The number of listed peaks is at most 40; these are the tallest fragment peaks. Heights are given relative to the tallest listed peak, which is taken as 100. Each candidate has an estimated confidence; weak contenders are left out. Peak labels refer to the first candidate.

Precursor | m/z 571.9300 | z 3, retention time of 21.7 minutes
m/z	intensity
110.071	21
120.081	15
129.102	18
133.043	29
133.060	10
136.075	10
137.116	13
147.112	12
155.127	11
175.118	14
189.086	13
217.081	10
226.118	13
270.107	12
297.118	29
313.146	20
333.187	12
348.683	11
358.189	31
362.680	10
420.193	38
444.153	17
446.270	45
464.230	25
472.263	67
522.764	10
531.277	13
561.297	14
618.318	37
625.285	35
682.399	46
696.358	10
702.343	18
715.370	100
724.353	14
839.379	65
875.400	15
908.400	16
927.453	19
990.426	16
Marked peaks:
110.071  imm(H)
133.043  imm(C(cam))
175.118  y1
270.107  int(PGD)
313.146  b5^2
333.187  y3
358.189  y7^2
362.680  b6^2
420.193  b7^2
446.270  y4
561.297  y5
618.318  y6
625.285  b5
696.358  a6
715.370  y7
724.353  b6
839.379  b7
875.400  y8
990.426  y9
Top hit: HREMAVDC[+57.0215]PGDLGTR
Certainty: 99%
Other candidates: -
Monoisotopic mass: 1712.7723 Da | Precursor error: -2.4 ppm | Intensity explained: 58% | Bonds covered: 9 of 14 | Taxon: Homo sapiens

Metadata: The sample is from Homo sapiens. Conditions of this sample: strain: HEK293; material: cells; extract: total proteome; method: SILAC labelling; fraction: 13. Digestion of the proteins employed trypsin. MS/MS fragmentation: HCD.